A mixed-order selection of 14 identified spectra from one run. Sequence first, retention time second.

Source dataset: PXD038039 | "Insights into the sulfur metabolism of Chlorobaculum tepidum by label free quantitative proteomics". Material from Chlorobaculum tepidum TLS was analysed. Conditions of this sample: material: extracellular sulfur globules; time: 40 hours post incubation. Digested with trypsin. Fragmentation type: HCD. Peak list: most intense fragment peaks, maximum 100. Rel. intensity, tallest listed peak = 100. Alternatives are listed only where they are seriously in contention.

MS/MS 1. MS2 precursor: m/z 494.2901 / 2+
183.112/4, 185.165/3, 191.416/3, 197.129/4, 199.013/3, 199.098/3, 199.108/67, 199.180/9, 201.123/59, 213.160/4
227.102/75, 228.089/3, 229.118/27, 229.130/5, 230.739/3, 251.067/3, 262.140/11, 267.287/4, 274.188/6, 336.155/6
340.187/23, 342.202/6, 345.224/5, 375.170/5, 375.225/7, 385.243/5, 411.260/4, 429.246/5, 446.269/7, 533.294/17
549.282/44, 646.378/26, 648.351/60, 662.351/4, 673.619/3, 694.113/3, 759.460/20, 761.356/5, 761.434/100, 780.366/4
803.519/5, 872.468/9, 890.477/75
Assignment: DLLLSALDK
Assignment confidence: 99%
Assigned peaks:
y2 262.140
y3 375.225
y5 533.294
y6 646.378
y7 759.460
b2 229.118
b3 342.202
a2 201.123
int. LLSA 385.243
RT: 45.6 min

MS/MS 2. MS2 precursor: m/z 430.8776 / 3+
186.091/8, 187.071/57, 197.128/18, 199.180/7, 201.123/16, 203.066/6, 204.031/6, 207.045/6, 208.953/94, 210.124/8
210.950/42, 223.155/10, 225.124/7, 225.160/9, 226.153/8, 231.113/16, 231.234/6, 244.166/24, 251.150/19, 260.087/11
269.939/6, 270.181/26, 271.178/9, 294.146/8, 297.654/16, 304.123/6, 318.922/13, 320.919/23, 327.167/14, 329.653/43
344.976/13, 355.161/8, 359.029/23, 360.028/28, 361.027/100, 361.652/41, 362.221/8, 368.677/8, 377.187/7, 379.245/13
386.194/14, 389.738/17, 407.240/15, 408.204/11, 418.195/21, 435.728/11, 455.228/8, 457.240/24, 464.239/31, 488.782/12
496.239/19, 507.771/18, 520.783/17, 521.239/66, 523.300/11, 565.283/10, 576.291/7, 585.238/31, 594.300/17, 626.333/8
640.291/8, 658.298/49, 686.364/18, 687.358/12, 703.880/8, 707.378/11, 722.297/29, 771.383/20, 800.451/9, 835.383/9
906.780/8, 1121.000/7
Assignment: GEIGVLHGSM[+15.9949]M[+15.9949]K
Assignment confidence: 99%
Assigned peaks:
y2 294.146
y5 585.238
y6 722.297
y6²⁺ 361.652
y7 835.383
y7²⁺ 418.195
y9²⁺ 496.239
b2 187.071
y3-CH4SO 377.187
y5-CH4SO 521.239
y6-CH4SO 658.298
y6-CH4SO²⁺ 329.653
y7-CH4SO 771.383
y7-CH4SO²⁺ 386.194
y9-CH4SO²⁺ 464.239
RT: 29.1 min

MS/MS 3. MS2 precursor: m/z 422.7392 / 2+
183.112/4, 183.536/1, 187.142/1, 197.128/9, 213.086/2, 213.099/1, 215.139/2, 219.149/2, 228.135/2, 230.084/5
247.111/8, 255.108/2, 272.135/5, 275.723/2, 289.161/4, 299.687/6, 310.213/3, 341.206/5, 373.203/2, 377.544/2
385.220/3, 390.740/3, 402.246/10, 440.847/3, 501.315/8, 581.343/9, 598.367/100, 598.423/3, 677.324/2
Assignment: VM[+15.9949]PVINR
Assignment confidence: 99%
Assigned peaks:
y2 289.161
y3 402.246
y4 501.315
y5 598.367
y5²⁺ 299.687
y6²⁺ 373.203
b2 247.111
y2-NH3 272.135
y3-NH3 385.220
y5-NH3 581.343
y6-CH4SO²⁺ 341.206
b2-CH4SO 183.112
precursor-CH4SO²⁺ 390.740
int. PV 197.128
int. IN 228.135
int. PVI 310.213
RT: 27.4 min

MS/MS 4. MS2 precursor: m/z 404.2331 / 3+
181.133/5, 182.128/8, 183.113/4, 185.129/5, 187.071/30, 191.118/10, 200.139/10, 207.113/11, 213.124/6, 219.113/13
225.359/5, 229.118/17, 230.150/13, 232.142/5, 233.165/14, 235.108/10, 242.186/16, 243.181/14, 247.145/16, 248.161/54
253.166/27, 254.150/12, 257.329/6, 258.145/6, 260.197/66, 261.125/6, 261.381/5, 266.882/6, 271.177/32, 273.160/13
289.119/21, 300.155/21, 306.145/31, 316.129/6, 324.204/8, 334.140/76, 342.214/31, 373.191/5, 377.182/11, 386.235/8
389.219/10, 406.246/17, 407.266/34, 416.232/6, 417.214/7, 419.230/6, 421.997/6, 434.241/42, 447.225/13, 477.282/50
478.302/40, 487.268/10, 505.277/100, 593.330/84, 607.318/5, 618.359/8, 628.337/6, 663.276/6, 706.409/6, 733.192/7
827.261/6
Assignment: KAAYAIDAFLK
Assignment confidence: 99%
Assigned peaks:
y2 260.197
y3 407.266
y4 478.302
y5 593.330
y6 706.409
b2 200.139
b3 271.177
b4 434.241
b5 505.277
b6 618.359
y2-H2O 242.186
b2-H2O 182.128
b2-NH3 183.113
b3-H2O 253.166
b3-NH3 254.150
b4-H2O 416.232
b4-NH3 417.214
b5-H2O 487.268
a3 243.181
a4 406.246
a5 477.282
int. AI 185.129
int. DA 187.071
int. AF-CO 191.118
int. AY-CO 207.113
int. AF 219.113
int. ID 229.118
int. AY 235.108
int. AID 300.155
int. AAY 306.145
int. DAF 334.140
int. AAYA 377.182
int. AYAI 419.230
int. IDAF 447.225
RT: 41.8 min

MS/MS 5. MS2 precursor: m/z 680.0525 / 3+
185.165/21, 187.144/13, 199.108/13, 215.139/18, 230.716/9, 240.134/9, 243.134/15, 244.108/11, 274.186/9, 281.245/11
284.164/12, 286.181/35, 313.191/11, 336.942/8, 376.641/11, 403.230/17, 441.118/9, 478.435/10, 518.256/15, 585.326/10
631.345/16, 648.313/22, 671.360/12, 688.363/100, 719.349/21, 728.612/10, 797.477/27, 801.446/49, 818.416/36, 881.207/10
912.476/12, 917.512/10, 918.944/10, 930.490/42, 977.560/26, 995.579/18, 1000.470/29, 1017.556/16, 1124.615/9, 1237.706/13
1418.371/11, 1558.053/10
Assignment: IVKEVDLPTIEIGLDEVR
Assignment confidence: 99%
Assigned peaks:
y2 274.186
y3 403.230
y4 518.256
y5 631.345
y6 688.363
y7 801.446
y8 930.490
b7 797.477
b9 995.579
b11 1237.706
y8-H2O 912.476
b9-H2O 977.560
a2 185.165
int. TI-CO 187.144
int. PT 199.108
int. TI 215.139
int. IE 243.134
RT: 46.7 min

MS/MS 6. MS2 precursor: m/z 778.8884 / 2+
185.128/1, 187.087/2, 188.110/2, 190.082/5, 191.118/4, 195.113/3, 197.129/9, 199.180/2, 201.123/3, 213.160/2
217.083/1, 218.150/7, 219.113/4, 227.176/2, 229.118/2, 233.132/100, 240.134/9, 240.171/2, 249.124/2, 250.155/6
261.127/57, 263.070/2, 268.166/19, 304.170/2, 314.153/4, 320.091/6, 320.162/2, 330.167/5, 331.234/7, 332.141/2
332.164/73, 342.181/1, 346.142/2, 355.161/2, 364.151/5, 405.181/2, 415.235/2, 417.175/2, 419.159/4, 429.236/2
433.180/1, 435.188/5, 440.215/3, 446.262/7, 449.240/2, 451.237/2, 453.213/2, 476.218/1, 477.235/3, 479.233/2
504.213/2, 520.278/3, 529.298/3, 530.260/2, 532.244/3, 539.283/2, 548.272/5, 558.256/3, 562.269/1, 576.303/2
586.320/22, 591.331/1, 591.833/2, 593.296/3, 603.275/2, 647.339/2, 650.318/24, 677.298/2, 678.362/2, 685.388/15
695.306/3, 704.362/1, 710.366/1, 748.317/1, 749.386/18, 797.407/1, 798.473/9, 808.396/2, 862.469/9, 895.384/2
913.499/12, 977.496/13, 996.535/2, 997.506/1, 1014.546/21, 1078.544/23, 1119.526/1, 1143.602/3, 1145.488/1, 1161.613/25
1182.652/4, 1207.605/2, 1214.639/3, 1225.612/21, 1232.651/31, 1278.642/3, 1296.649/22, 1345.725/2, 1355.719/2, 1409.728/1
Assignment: M[+15.9949]IAFTDIVGM[+15.9949]DLAK
Assignment confidence: 99%
Assigned peaks:
y2 218.150
y3 331.234
y4 446.262
y5 593.296
y6 650.318
y7 749.386
y8 862.469
y9 977.496
y10 1078.544
y11 1225.612
y12 1296.649
y13 1409.728
b2 261.127
b3 332.164
b4 479.233
b6 695.306
b7 808.396
y2-NH3 201.123
y4-NH3 429.236
y5-CH4SO 529.298
y6-CH4SO 586.320
y7-CH4SO 685.388
y8-CH4SO 798.473
y9-CH4SO 913.499
y10-CH4SO 1014.546
y11-CH4SO 1161.613
y11-H2O 1207.605
y12-CH4SO 1232.651
y12-H2O 1278.642
b2-CH4SO 197.129
b3-CH4SO 268.166
b3-H2O 314.153
b4-CH4SO 415.235
b5-H2O 562.269
b6-H2O 677.298
a2 233.132
a3 304.170
a4 451.237
int. IA 185.128
int. AF-CO 191.118
int. IV 213.160
int. TD 217.083
int. AF 219.113
int. DI 229.118
int. FT 249.124
int. M[+15.9949]D 263.070
int. GM[+15.9949]D 320.091
int. AFT 320.162
int. TDI 330.167
int. FTD-H2O 346.142
int. FTD 364.151
int. VGM[+15.9949]D 419.159
int. AFTD 435.188
int. FTDI 477.235
RT: 45.8 min

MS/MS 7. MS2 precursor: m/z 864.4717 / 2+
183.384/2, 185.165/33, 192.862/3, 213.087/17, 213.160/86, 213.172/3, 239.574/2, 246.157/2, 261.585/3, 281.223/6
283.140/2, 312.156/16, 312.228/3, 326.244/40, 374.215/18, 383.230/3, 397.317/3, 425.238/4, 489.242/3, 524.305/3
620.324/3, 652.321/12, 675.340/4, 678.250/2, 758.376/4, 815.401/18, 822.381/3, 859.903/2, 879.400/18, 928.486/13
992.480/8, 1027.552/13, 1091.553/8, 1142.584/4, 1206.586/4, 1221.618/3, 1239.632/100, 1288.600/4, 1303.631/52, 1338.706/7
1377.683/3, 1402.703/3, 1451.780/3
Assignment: LVIVPDVLGM[+15.9949]SVDQAR
Assignment confidence: 99%
Assigned peaks:
y2 246.157
y3 374.215
y4 489.242
y6 675.340
y7 822.381
y8 879.400
y9 992.480
y10 1091.553
y11 1206.586
y12 1303.631
y12²⁺ 652.321
y13 1402.703
b2 213.160
b3 326.244
y7-CH4SO 758.376
y8-CH4SO 815.401
y9-CH4SO 928.486
y10-CH4SO 1027.552
y11-CH4SO 1142.584
y12-CH4SO 1239.632
y12-CH4SO²⁺ 620.324
y13-CH4SO 1338.706
y14-CH4SO 1451.780
a2 185.165
int. PD 213.087
int. VPD 312.156
int. VIV 312.228
int. IVPD 425.238
RT: 47.1 min

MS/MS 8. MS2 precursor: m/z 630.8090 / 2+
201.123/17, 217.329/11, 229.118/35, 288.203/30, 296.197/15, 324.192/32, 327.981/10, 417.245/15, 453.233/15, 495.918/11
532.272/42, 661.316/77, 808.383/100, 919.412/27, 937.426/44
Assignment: [-17.0265]-QIVEFEDELR
Assignment confidence: 99%
Assigned peaks:
y2 288.203
y3 417.245
y4 532.272
y5 661.316
y6 808.383
y7 937.426
b3 324.192
b4 453.233
y7-H2O 919.412
a3 296.197
int. VE-CO 201.123
int. VE 229.118
RT: 48.2 min

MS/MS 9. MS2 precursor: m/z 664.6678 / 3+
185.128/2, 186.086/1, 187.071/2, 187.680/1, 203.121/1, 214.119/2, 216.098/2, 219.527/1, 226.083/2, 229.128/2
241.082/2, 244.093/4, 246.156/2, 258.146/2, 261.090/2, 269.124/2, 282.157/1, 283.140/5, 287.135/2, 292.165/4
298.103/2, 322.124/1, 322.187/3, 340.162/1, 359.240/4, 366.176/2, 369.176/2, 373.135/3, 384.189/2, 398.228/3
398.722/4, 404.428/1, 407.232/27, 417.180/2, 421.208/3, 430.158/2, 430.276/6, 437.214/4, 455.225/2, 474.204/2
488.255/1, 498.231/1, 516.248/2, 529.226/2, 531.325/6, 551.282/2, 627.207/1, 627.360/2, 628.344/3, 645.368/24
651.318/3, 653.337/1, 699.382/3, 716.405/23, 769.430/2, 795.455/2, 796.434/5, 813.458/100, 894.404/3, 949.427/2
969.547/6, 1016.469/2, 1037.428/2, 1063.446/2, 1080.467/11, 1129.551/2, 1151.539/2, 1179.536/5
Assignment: YKEMVNEEGVPANTALAR
Assignment confidence: 99%
Assigned peaks:
y2 246.156
y3 359.240
y4 430.276
y5 531.325
y6 645.368
y7 716.405
y8 813.458
y8²⁺ 407.232
y10 969.547
b2 292.165
b3 421.208
b5 651.318
b7 894.404
b9 1080.467
b10 1179.536
y2-NH3 229.128
y6-H2O 627.360
y6-NH3 628.344
y7-NH3 699.382
y8-H2O 795.455
y8-NH3 796.434
y8-H2O²⁺ 398.228
y8-NH3²⁺ 398.722
b9-NH3 1063.446
a10 1151.539
int. AL 185.128
int. AN 186.086
int. EG 187.071
int. VN 214.119
int. NT 216.098
int. NE-H2O 226.083
int. NE 244.093
int. KE 258.146
int. EM 261.090
int. ANT-H2O 269.124
int. PAN 283.140
int. ANT 287.135
int. NEE 373.135
int. PANT 384.189
int. NEEG 430.158
int. PANTA 455.225
int. EMVN 474.204
int. KEMV 488.255
RT: 33.4 min

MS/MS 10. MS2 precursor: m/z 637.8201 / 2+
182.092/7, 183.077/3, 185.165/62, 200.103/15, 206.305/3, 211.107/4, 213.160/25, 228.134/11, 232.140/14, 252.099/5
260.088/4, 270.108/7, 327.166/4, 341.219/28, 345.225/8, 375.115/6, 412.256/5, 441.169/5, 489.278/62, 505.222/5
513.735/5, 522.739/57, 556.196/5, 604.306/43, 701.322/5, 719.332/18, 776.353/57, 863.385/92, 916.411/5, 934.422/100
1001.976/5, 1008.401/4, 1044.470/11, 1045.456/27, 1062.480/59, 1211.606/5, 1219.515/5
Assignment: LVQASGDDGSLGR
Assignment confidence: 99%
Assigned peaks:
y2 232.140
y3 345.225
y5 489.278
y6 604.306
y7 719.332
y8 776.353
y9 863.385
y10 934.422
y11 1062.480
b2 213.160
b3 341.219
b4 412.256
y7-H2O 701.322
y10-H2O 916.411
y11-H2O 1044.470
y11-NH3 1045.456
y11-H2O²⁺ 522.739
a2 185.165
int. QA 200.103
int. VQ 228.134
int. SGD 260.088
int. SGDD 375.115
RT: 27.8 min

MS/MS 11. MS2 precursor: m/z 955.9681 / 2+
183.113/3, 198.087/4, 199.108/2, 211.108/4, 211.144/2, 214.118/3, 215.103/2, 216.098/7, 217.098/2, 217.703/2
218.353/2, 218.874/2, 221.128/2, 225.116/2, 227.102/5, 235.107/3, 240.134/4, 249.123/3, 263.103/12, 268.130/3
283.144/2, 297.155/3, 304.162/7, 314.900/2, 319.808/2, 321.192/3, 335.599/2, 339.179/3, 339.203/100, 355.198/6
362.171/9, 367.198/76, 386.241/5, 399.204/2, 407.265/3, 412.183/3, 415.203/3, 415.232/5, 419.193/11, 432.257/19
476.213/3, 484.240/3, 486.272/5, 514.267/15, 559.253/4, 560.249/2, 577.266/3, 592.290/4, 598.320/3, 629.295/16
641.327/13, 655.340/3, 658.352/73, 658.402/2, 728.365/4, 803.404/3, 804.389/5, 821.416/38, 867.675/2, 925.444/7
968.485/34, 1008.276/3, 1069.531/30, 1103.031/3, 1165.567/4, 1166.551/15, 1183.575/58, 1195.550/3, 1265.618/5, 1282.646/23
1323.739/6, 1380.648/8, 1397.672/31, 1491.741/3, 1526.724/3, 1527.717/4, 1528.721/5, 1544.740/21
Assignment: [-17.0265]-QVGVFDVNTFYPEKER
Assignment confidence: 99%
Assigned peaks:
y2 304.162
y3 432.257
y5 658.352
y6 821.416
y7 968.485
y8 1069.531
y9 1183.575
y9²⁺ 592.290
y10 1282.646
y11 1397.672
y12 1544.740
b2 211.108
b3 268.130
b4 367.198
b5 514.267
b6 629.295
b7 728.365
b14²⁺ 804.389
y3-NH3 415.232
y5-NH3 641.327
y6-H2O 803.404
y9-H2O 1165.567
y9-NH3 1166.551
y10-NH3 1265.618
y11-NH3 1380.648
y12-H2O 1526.724
y12-NH3 1527.717
b9-H2O 925.444
a2 183.113
a3 240.134
a4 339.203
a5 486.272
int. NT-H2O 198.087
int. PE-CO 199.108
int. VN 214.118
int. DV 215.103
int. NT 216.098
int. TF-CO 221.128
int. PE 227.102
int. FD-CO 235.107
int. TF 249.123
int. FD 263.103
int. PEK 355.198
int. VFD 362.171
int. GVFD 419.193
int. FDVN 476.213
int. PEKE 484.240
y12-NH3 13C 1528.721
RT: 46.8 min

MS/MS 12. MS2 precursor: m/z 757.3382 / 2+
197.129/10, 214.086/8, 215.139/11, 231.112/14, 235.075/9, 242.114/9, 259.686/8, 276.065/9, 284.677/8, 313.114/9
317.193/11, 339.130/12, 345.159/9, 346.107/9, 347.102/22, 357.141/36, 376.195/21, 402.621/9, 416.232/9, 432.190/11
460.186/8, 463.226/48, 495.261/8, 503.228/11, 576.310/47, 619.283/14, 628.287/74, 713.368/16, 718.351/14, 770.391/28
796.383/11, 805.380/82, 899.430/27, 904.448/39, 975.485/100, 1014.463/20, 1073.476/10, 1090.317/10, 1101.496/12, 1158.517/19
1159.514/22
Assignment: [-17.0265]-QFPGSDEGHLSSNR
Assignment confidence: 99%
Assigned peaks:
y3 376.195
y4 463.226
y5 576.310
y6 713.368
y7 770.391
y8 899.430
y9 1014.463
y10 1101.496
y11 1158.517
y12²⁺ 628.287
y12-H2O²⁺ 619.283
b3-NH3 339.130
a2 231.112
int. PGS 242.114
int. PGSD 357.141
y11 13C 1159.514
RT: 33.1 min

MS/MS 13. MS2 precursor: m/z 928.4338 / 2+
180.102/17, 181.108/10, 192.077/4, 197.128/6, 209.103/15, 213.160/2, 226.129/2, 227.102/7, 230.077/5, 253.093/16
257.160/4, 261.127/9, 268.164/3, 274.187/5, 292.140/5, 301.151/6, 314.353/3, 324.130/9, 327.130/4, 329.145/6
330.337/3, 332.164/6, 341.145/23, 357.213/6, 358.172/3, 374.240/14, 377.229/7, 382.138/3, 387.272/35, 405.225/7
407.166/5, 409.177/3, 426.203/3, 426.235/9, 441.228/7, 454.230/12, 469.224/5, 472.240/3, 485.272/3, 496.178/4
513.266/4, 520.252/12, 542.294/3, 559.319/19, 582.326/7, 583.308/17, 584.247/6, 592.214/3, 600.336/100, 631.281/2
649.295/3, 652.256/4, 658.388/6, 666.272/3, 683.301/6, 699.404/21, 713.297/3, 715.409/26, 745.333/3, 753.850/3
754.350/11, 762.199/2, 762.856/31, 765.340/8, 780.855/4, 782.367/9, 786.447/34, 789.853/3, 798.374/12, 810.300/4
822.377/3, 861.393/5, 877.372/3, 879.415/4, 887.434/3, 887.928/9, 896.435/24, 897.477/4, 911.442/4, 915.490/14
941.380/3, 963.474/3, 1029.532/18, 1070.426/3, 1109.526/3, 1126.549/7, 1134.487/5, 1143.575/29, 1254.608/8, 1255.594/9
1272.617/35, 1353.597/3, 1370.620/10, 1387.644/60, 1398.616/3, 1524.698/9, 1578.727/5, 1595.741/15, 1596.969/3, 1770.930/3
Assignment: LM[+15.9949]AHDENNEAGVGDLVR
Assignment confidence: 99%
Assigned peaks:
y2 274.187
y3 387.272
y5 559.319
y6 658.388
y7 715.409
y8 786.447
y9 915.490
y10 1029.532
y11 1143.575
y12 1272.617
y13 1387.644
y14 1524.698
y14²⁺ 762.856
y15 1595.741
y15²⁺ 798.374
b2 261.127
b3 332.164
b4 469.224
b5 584.247
b6 713.297
b8 941.380
b9 1070.426
y2-NH3 257.160
y4-NH3 485.272
y5-NH3 542.294
y9-H2O 897.477
y11-NH3 1126.549
y12-H2O 1254.608
y12-NH3 1255.594
y13-NH3 1370.620
y14-H2O²⁺ 753.850
y15-NH3 1578.727
b2-CH4SO 197.128
b3-CH4SO 268.164
b4-CH4SO 405.225
b5-CH4SO 520.252
b6-CH4SO 649.295
b11-CH4SO 1134.487
a4 441.228
precursor-CH4SO²⁺ 896.435
int. AH-CO 181.108
int. AH 209.103
int. LV 213.160
int. HD 253.093
int. AHD 324.130
int. GVGD 329.145
int. HDE 382.138
int. HDEN 496.178
RT: 32.6 min

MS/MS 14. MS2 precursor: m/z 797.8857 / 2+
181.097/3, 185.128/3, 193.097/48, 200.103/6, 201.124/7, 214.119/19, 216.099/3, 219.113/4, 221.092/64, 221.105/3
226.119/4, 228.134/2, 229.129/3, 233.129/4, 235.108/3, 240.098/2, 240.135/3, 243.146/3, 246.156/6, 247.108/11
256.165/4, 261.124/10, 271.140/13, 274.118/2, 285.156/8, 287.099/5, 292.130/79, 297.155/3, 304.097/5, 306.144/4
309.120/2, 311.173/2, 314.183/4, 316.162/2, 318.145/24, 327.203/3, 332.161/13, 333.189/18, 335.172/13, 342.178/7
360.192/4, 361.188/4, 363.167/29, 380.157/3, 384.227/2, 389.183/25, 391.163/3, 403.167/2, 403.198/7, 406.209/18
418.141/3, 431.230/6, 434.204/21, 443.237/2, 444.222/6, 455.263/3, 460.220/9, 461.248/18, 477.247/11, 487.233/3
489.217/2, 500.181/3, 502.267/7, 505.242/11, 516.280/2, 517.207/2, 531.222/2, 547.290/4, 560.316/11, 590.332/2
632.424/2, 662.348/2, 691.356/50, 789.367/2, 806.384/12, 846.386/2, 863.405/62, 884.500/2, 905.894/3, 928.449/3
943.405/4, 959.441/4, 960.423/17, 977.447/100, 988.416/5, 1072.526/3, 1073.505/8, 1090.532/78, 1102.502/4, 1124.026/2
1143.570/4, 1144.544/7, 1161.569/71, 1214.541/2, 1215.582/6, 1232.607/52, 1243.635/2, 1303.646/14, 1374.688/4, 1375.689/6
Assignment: GYAAAALNGDMVQSAR
Assignment confidence: 99%
Assigned peaks:
y2 246.156
y3 333.189
y4 461.248
y5 560.316
y6 691.356
y7 806.384
y8 863.405
y9 977.447
y10 1090.532
y11 1161.569
y12 1232.607
y13 1303.646
y14 1374.688
b2 221.092
b3 292.130
b4 363.167
b5 434.204
b6 505.242
y2-NH3 229.129
y3-NH3 316.162
y4-H2O 443.237
y4-NH3 444.222
y8-NH3 846.386
y9-H2O 959.441
y9-NH3 960.423
y10-H2O 1072.526
y10-NH3 1073.505
y11-NH3 1144.544
y12-NH3 1215.582
b3-H2O 274.118
b6-H2O 487.233
a2 193.097
a4 335.172
a5 406.209
a6 477.247
precursor-NH3²⁺ 789.367
int. AL 185.128
int. AAA 214.119
int. QS 216.099
int. LN 228.134
int. YA 235.108
int. AAL 256.165
int. LNG 285.156
int. NGD 287.099
int. GDM 304.097
int. YAA 306.144
int. AAAL 327.203
int. GDMV 403.167
int. NGDM 418.141
y14 13C 1375.689
RT: 35.9 min